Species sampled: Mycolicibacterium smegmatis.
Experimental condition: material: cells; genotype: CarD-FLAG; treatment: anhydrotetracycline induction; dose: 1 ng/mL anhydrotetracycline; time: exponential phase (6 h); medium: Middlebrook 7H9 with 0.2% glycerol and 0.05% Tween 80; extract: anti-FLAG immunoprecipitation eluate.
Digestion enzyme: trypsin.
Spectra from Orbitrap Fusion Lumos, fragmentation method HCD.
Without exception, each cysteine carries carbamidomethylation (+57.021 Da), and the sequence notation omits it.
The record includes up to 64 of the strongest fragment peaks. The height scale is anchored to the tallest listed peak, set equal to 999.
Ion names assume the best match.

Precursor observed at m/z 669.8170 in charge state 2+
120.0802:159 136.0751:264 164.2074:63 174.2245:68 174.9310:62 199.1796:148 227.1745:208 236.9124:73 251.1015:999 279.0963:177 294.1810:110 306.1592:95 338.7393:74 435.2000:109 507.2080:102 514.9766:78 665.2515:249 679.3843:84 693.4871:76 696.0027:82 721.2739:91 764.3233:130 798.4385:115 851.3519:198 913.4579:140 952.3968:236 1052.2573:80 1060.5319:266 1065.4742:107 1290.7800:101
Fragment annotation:
y2 +FK	294.1810
y6	798.4385
y7 +D	913.4579
y8 +F	1060.5319
b2 +DY	279.0963
a2	251.1015
int. DYLD	507.2080
imm F	120.0802
imm Y	136.0751
Sequence: DYFDYLDIFK (90%)
PTMs: none
Calculated monoisotopic mass: 1337.6180 Da
Share of listed intensity explained: 49%
Backbone bonds with an ion: 4 of 9
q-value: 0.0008
Precursor neutral mass: 1337.619 Da
Looks chimeric with: IIYFAAYVITSVDDEMR/3 at m/z 669.34, with b2 227.1745, y2 306.1592, y3 435.2000, y5 665.2515, b6 679.3843, y6 764.3233, y7 851.3519, y8 952.3968